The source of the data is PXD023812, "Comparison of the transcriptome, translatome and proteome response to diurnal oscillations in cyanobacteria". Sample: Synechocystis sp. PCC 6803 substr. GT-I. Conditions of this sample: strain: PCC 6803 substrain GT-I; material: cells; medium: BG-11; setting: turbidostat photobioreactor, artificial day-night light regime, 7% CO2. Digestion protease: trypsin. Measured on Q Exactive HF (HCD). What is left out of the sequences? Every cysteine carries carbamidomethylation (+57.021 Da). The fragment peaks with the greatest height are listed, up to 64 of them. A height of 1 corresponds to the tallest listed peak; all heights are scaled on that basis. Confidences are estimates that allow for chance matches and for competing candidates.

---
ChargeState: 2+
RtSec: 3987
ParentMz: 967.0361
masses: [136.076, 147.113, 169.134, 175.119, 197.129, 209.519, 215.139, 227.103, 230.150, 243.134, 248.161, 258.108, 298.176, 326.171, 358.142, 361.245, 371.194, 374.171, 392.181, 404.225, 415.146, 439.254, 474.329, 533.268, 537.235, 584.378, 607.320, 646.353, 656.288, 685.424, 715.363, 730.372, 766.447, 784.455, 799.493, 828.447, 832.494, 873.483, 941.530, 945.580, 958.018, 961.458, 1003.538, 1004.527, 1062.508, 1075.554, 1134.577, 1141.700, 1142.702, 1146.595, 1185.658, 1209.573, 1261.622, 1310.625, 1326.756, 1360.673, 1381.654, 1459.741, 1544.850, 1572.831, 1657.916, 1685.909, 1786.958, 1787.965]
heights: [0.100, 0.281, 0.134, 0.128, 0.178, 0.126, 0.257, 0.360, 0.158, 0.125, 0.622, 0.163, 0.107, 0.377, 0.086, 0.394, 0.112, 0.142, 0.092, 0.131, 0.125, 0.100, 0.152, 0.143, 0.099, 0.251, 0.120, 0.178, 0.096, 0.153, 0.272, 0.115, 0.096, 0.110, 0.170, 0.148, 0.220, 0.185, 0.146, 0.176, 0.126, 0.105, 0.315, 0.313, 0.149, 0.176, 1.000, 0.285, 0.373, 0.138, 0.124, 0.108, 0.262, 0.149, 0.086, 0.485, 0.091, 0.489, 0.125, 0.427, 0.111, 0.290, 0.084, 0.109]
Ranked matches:
#1 [-17.0265]-QPLERPWLMPEVILTK, probability 0.99
Mods: cyclisation to pyroglutamate on the N-terminus
Precursor error: +1.7 ppm
Cleavages seen: 8 of 15
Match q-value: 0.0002
Species: Synechocystis sp.
Observed mass: 1932.058 Da
Matched peaks: y1 = 147.113, internal LT-H2O = 197.129, internal LT = 215.139, internal PE = 227.103, y2-H2O = 230.150, internal LE = 243.134, y2 = 248.161, internal PEV = 326.171, internal MPE = 358.142, y3 = 361.245, internal PEVI = 439.254, y4 = 474.329, b5 = 607.320, b12++ = 730.372, y7 = 799.493, b8 = 1003.538, b9 = 1134.577, y11 = 1326.756, b11 = 1360.673, b12 = 1459.741, b13 = 1572.831, a14 = 1657.916, b14 = 1685.909, b15 = 1786.958, b15 iso1 = 1787.965